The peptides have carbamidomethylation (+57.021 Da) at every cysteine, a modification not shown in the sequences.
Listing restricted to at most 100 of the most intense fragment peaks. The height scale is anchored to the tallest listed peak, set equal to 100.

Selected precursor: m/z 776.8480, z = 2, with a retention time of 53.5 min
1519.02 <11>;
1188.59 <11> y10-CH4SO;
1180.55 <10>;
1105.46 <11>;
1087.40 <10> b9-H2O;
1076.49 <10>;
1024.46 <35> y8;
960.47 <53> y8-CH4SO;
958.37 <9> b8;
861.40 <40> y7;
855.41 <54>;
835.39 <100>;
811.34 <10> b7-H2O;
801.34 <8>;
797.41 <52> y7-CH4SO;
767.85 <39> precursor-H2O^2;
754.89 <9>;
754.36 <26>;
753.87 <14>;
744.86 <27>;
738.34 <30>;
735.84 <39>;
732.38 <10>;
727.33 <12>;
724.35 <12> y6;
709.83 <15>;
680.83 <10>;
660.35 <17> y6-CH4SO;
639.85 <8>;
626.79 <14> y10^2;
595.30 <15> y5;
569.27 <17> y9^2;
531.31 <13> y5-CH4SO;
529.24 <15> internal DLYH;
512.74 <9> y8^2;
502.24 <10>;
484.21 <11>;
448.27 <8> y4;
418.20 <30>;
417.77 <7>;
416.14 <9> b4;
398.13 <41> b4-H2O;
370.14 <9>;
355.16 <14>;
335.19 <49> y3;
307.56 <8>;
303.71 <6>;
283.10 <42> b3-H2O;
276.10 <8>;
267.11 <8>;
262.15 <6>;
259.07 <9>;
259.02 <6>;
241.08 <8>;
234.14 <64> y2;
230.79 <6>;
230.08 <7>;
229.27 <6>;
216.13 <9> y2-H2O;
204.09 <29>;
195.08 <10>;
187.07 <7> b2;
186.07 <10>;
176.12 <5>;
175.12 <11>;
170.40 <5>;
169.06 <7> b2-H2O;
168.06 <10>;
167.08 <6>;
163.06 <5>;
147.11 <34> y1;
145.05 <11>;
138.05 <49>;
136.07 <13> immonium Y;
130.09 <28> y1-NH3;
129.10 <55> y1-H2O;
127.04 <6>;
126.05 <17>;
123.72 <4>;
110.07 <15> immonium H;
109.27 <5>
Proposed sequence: EGNDLYHEM(ox)ITSK, 0.99
Formula: C65H101N17O25S | Theoretical neutral mass: 1551.6875 Da | Bond coverage: 11 of 12 | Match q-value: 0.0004 | Stretches of unproven order: E1-G2

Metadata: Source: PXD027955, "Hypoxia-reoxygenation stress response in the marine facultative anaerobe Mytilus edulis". This one is from Mytilus edulis. Sample details: material: digestive gland mitochondria; extract: phosphoprotein enrichment; treatment: hypoxia-reoxygenation (10 min anoxia, 15 min reoxygenation). Protein cleavage by trypsin. The instrument in this experiment was Q Exactive.